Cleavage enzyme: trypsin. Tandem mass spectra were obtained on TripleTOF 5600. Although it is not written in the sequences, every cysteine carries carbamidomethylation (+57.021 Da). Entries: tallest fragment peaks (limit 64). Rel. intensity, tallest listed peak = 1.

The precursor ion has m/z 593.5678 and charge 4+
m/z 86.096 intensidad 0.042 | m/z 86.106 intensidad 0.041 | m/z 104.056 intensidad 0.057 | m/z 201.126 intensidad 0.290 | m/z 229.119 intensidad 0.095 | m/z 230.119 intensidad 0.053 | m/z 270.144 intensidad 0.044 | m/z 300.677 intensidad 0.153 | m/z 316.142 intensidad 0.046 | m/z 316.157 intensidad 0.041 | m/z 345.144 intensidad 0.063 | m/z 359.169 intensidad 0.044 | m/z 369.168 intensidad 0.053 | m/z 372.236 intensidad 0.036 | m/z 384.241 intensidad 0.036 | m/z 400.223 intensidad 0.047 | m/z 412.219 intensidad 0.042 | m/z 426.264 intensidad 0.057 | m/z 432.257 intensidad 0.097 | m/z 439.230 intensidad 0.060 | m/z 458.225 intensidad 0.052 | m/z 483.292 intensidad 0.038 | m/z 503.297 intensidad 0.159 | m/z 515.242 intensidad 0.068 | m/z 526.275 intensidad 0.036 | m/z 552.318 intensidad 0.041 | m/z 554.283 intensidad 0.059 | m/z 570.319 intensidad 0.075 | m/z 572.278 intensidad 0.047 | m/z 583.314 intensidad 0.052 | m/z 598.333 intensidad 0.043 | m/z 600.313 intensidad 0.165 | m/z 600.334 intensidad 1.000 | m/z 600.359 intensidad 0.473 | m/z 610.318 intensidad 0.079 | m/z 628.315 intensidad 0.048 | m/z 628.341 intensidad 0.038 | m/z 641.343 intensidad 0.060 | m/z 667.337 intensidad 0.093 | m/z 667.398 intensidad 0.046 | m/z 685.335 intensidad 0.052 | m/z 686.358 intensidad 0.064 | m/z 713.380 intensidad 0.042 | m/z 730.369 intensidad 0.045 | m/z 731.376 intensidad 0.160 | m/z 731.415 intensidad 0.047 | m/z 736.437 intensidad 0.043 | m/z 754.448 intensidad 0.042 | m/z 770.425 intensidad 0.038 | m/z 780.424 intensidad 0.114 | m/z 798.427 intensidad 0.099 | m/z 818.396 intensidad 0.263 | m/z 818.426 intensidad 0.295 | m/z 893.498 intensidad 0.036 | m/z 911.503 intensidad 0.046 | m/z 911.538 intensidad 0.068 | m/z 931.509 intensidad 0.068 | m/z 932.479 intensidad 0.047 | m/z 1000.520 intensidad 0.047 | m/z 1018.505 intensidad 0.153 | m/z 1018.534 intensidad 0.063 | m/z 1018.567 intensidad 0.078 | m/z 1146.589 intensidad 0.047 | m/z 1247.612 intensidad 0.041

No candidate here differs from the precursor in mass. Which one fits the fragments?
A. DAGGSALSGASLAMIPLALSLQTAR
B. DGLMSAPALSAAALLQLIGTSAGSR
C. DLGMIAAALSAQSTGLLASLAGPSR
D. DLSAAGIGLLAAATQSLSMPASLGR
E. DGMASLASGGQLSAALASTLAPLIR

Candidate D. Per candidate, the matched b and y ions number 1 for A, 0 for B, 2 for C, 14 for D and 0 for E.

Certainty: high, 99%
Peaks accounted for: 600.334 [a7], 818.426 [y8], 201.126 [a2], 731.376 [y7], 503.297 [y5], 300.677 [y6^2], 780.424 [b9-H2O], 798.427 [b9], 432.257 [y4], 229.119 [b2], 667.337 [b8-H2O], 610.318 [b7-H2O], 515.242 [b6], 931.509 [y9], 686.358 [y14-H2O^2], 1018.534 [y10], 458.225 [b5], 583.314 [y6-NH3], 1146.589 [y11], 1000.520 [y10-H2O], 911.503 [b10], 86.096 [immonium L/I], 713.380 [y7-H2O], 628.341 [b7], 893.498 [b10-H2O]